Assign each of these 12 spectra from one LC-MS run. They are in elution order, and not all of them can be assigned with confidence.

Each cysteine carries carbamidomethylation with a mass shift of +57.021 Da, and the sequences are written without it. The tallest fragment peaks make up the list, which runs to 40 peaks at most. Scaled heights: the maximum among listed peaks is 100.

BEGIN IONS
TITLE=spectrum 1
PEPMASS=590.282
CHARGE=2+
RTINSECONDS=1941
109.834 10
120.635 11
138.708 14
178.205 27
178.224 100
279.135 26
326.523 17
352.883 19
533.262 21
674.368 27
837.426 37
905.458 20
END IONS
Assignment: NPMYQK[GG]ER
P(correct): 90%
Observed mass: 1178.549 Da
Annotated peaks: 837.426 = y5+, 674.368 = y4+, 533.262 = y7++

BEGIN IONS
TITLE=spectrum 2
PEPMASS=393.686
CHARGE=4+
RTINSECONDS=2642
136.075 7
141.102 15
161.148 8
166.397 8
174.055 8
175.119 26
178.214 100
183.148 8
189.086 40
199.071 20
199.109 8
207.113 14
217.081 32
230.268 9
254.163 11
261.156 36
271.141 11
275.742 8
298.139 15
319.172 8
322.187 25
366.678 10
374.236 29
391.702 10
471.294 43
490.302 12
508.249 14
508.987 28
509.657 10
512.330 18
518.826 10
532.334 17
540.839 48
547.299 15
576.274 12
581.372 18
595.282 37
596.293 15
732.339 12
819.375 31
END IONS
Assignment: FSEFK[GG]SHSGEFR
P(correct): 99%
Observed mass: 1570.715 Da
Annotated peaks: 595.282 = y5+, 819.375 = y7+, 175.119 = y1+, 322.187 = y2+, 207.113 = a2+, 508.249 = y4+, 732.339 = y6+, 366.678 = y6++

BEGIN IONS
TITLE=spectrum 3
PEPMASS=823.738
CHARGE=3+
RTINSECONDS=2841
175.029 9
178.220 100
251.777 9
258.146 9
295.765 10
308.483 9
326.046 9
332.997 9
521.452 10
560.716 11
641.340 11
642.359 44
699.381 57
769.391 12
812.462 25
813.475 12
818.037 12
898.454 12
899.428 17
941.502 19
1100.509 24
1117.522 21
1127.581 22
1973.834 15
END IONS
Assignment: VLQHYQESDK[GG]GEELGPGNVQK
P(correct): 90%
Observed mass: 2468.192 Da
Annotated peaks: 699.381 = y7+, 642.359 = y6+, 812.462 = y8+, 1100.509 = b9+, 1127.581 = y11+, 941.502 = y9+, 898.454 = b7+, 769.391 = b6+, 641.340 = b5+, 258.146 = y2-NH3+

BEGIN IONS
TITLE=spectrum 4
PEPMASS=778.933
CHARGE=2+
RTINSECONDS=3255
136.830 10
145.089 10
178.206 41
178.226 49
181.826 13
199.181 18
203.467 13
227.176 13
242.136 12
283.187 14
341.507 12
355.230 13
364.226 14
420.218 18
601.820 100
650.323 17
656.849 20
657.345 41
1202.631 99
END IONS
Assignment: LLQPK[GG]NVMVSTGR
P(correct): 90%
Observed mass: 1555.851 Da
Annotated peaks: 601.820 = y10++, 1202.631 = y10+, 657.345 = y11-NH3++, 656.849 = y11-H2O++, 420.218 = y4+, 199.181 = a2+, 650.323 = y6+, 227.176 = b2+, 355.230 = b3+

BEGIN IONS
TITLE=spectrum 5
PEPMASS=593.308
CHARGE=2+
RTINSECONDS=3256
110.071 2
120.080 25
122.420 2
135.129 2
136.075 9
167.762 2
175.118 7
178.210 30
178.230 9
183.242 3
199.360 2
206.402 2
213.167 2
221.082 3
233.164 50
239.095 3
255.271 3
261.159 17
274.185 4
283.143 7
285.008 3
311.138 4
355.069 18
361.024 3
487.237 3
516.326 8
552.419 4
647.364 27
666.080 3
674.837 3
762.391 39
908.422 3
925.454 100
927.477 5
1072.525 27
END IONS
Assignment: IFYDMK[GG]VR
P(correct): 99%
Observed mass: 1184.601 Da
Annotated peaks: 925.454 = y6+, 233.164 = a2+, 762.391 = y5+, 647.364 = y4+, 1072.525 = y7+, 120.080 = Imm-F, 261.159 = b2+, 136.075 = Imm-Y, 516.326 = y3+, 175.118 = y1+, 283.143 = internal FY-CO, 274.185 = y2+, 311.138 = internal FY, 908.422 = y6-NH3+

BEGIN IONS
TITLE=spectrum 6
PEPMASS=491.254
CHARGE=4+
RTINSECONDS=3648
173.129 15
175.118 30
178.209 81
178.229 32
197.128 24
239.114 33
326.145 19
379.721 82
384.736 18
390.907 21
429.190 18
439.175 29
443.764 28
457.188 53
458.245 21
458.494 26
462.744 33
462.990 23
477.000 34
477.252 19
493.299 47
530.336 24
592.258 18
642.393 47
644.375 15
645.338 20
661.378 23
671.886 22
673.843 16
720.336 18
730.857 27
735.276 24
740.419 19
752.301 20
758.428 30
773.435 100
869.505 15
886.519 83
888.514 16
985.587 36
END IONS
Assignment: HTSMYDK[GG]VLMLRPEK
P(correct): 99%
Observed mass: 1960.987 Da
Annotated peaks: 773.435 = y6+, 886.519 = y7+, 457.188 = b4+, 493.299 = y8++, 642.393 = y5+, 985.587 = y8+, 239.114 = b2+, 439.175 = b4-H2O+, 443.764 = y7++, 735.276 = b6+, 671.886 = y10++, 326.145 = b3+, 429.190 = a4+

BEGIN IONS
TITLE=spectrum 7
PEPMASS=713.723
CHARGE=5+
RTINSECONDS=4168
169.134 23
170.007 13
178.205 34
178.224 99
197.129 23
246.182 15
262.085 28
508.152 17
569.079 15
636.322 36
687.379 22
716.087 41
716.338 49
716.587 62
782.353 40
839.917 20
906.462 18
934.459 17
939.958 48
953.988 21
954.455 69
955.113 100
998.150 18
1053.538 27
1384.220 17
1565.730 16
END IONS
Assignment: TCMDPVPSCGK[GG]VCGKPLPCGSLDFIHTCEK
P(correct): 30%
Runners-up: TCMDPVPSCGKVCGK[GG]PLPCGSLDFIHTCEK [30%]
Observed mass: 3563.579 Da
Annotated peaks, taking the likeliest candidate: 954.455 = y24+++, 782.353 = y13++, 262.085 = b2+, 934.459 = y7+, 508.152 = b4+

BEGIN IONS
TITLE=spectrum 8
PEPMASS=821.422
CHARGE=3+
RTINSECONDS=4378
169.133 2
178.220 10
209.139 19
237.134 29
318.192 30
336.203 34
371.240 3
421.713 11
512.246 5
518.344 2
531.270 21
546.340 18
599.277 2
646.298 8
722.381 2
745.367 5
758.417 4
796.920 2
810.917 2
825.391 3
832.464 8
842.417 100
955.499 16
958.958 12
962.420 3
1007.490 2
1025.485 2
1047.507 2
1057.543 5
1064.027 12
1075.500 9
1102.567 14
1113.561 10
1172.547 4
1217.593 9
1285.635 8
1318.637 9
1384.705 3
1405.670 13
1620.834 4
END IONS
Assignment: HVVPLPDGK[GG]STDFLPVDCPVR
P(correct): 99%
Observed mass: 2461.244 Da
Annotated peaks: 842.417 = y7+, 336.203 = b3+, 318.192 = b3-H2O+, 237.134 = b2+, 531.270 = y4+, 209.139 = a2+, 546.340 = b5+, 955.499 = y8+, 1102.567 = y9+, 1405.670 = y12+, 958.958 = y16++, 1064.027 = y18++, 421.713 = y7++, 1113.561 = y19++, 1318.637 = y11+, 1217.593 = y10+, 646.298 = y5+, 512.246 = internal PDGK[GG], 745.367 = y6+, 1620.834 = b14+, 758.417 = b7+, 371.240 = y3+, 825.391 = y7-NH3+, 518.344 = a5+, 810.917 = b14++, 599.277 = internal PDGK[GG]S, 722.381 = internal PLPDGK[GG]

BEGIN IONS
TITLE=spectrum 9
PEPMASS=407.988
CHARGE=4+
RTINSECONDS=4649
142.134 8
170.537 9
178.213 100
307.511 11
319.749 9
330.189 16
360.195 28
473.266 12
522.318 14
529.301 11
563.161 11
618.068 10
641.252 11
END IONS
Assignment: M[Oxidation]LVLVLGDLHIPHR
P(correct): 90%
Observed mass: 1627.923 Da
Annotated peaks: 360.195 = b3+, 330.189 = y5++, 522.318 = y4+, 529.301 = y9++

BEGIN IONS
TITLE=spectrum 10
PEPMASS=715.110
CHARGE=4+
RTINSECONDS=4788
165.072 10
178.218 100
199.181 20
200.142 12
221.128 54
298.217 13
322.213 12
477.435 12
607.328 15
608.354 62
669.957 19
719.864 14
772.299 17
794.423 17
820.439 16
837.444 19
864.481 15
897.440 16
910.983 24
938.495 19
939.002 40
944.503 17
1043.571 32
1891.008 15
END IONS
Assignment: TFDTFCPLGPALVTK[GG]DSVADPHNLK
P(correct): 60%
Observed mass: 2856.411 Da
Annotated peaks: 608.354 = y5+, 221.128 = a2+, 939.002 = y17++ isotope, 1043.571 = y19++, 938.495 = y17++, 794.423 = y7+, 772.299 = b6+, 719.864 = y12++

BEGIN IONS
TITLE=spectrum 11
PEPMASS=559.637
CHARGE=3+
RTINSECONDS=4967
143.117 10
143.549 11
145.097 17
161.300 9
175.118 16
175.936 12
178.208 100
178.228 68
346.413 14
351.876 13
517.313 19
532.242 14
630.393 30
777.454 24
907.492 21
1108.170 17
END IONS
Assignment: TADK[GG]LQEFLQTLR
P(correct): 90%
Observed mass: 1675.889 Da
Annotated peaks: 630.393 = y5+, 777.454 = y6+, 517.313 = y4+, 145.097 = a2+, 175.118 = y1+

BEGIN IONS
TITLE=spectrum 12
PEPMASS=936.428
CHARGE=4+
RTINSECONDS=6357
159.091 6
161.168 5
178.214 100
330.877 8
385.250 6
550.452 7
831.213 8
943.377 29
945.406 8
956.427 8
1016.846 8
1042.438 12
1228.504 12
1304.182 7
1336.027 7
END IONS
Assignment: ADEDPIMGFHQMFLLK[GG]NINDAWVCTNDMFR
P(correct): 60%
Observed mass: 3741.683 Da
Annotated peaks: 943.377 = y7+, 1042.438 = y8+, 1228.504 = y9+, 159.091 = Imm-W

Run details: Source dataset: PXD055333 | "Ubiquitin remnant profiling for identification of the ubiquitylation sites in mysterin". This one is from Homo sapiens. Proteins were subjected to digestion with trypsin. Spectra from Orbitrap Fusion Lumos, fragmentation method HCD.